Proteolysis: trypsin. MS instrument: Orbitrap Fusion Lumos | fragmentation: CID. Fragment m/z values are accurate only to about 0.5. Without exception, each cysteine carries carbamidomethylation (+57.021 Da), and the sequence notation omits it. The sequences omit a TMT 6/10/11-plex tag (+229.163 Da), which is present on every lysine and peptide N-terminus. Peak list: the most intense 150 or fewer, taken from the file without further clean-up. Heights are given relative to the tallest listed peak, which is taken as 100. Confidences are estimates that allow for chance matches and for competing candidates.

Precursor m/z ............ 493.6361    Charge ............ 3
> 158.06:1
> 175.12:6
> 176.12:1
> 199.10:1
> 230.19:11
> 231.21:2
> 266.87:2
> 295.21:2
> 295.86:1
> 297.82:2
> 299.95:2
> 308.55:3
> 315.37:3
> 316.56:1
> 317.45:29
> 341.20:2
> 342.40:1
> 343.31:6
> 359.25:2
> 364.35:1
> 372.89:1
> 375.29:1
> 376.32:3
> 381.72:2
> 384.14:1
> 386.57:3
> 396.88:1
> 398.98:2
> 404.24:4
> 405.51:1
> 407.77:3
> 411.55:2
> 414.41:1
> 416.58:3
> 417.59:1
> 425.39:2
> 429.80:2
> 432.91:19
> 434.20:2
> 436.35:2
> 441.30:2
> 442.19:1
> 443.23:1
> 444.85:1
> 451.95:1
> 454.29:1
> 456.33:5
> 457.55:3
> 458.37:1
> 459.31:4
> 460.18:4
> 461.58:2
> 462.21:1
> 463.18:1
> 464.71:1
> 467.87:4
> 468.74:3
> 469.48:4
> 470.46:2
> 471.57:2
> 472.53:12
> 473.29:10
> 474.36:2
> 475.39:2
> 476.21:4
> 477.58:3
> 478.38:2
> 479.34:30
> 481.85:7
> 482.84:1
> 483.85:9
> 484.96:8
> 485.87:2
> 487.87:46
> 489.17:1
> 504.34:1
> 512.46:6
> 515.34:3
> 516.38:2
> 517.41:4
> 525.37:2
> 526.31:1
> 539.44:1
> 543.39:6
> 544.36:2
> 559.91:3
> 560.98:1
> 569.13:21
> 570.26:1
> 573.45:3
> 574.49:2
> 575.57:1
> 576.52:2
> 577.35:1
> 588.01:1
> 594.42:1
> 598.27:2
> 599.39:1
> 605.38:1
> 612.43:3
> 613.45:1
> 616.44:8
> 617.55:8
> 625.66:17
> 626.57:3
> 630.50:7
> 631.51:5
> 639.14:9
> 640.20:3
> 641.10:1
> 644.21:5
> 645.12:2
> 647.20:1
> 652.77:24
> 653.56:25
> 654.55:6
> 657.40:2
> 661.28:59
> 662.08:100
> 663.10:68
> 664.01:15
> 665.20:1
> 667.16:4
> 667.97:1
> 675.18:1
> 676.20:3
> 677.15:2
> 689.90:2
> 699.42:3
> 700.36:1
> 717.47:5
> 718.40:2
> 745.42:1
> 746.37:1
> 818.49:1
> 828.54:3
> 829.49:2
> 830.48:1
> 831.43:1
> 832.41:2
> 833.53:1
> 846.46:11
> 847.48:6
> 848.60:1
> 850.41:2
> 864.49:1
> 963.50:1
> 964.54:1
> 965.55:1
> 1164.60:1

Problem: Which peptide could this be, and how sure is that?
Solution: LLSSSETKR (confidence 0.99)

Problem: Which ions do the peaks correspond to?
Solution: 487.87: parent-H2O^3 | 317.45: y3^2 | 652.77: b8^2 | 569.13: y8^2 | 846.46: b6 | 616.44: y3-NH3 | 630.50: b4 | 847.48: b6 isotope | 343.31: b1 | 175.12: y1 | 543.39: b3 | 512.46: y7^2 | 456.33: b2 | 717.47: b5 | 612.43: b4-H2O | 315.37: a1 | 699.42: b5-H2O | 828.54: b6-H2O | 425.39: y5^2 | 829.49: b6-H2O isotope | 544.36: b3 isotope | 718.40: b5 isotope | 700.36: b5-H2O isotope | 613.45: b4-H2O isotope

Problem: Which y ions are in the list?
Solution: y1, y3, y5, y7 and y8.

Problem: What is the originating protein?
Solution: Metastasis-associated protein MTA1 (MTA1, Q13330), residues 671 to 679.